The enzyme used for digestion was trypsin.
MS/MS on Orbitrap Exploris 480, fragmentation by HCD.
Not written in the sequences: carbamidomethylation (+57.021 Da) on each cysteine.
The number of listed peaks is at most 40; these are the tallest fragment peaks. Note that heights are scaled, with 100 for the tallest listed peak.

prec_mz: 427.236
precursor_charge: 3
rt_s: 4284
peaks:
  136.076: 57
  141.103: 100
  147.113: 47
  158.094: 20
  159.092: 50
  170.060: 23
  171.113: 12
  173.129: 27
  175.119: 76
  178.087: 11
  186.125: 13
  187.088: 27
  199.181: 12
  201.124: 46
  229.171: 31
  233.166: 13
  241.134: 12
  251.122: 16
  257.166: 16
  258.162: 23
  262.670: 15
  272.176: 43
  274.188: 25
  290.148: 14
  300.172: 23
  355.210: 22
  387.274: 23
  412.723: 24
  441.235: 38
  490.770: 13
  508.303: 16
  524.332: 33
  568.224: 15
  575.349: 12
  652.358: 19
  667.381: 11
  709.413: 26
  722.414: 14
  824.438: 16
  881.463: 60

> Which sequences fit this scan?
LWVGNGEHIVR
Confidence: almost certain

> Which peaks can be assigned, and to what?
175.12 = y1 +R; 274.19 = y2 +V; 387.27 = y3 +I; 524.33 = y4 +H; 262.67 = y4(2+); 824.44 = y7 +NGE; 412.72 = y7(2+); 881.46 = y8 +G; 441.24 = y8(2+); 490.77 = y9(2+) +V; 300.17 = b2 +LW; 158.09 = y1-NH3; 272.18 = a2; 159.09 = immonium W

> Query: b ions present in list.
b2.

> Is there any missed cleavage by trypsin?
None.

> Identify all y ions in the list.
y1, y2, y3, y4, y7, y8 and y9.

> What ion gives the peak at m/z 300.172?
m/z 300.172 is due to b2, that is, the first 2 residues (LW), charge 1+.